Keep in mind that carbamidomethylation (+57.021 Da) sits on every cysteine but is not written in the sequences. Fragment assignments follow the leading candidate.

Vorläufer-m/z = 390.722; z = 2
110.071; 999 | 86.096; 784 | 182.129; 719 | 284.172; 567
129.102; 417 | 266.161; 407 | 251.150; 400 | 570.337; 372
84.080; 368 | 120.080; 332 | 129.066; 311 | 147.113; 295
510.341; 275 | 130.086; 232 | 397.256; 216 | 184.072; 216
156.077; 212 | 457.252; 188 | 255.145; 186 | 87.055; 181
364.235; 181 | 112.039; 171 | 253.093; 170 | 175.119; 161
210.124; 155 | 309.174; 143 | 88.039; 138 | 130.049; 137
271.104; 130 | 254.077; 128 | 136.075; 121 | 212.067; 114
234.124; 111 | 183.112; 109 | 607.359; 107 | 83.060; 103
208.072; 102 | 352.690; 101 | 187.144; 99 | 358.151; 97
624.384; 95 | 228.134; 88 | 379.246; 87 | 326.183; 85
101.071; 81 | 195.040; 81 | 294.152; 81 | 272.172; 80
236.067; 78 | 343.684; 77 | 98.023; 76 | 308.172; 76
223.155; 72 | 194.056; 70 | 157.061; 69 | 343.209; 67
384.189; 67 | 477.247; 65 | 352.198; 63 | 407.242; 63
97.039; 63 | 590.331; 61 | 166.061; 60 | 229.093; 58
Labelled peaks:
175.119  y1 +R
272.172  y2 +P
343.209  y3 +A
457.252  y4 +N
570.337  y5 +L
112.039  b1 +(-17.03)-Q
255.145  y2-NH3
326.183  y3-NH3
183.112  a2
86.096  immonium L/I
87.055  immonium N
101.071  immonium Q
Peptide: (-17.03)-QVLNAPR
Probability correct: 99%
Formula: C34H57N11O10 | Calculated mass: 779.4290 Da | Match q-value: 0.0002 | Protein: Transcription termination/antitermination protein NusA (nusA, A0A0H5AZ70) | Protein positions: 387-393 | Organism: Prevotella intermedia

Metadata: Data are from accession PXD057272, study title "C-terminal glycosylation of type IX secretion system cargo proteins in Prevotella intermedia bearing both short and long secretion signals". The sample derives from Prevotella intermedia ATCC 25611 = DSM 20706. Sample conditions: strain: ATCC 25611; medium: brain-heart infusion and tryptic soy broth with hemin, vitamin K and cysteine; time: 24 h growth. Digestion protease: trypsin. What were the spectra measured on? Orbitrap Fusion Lumos.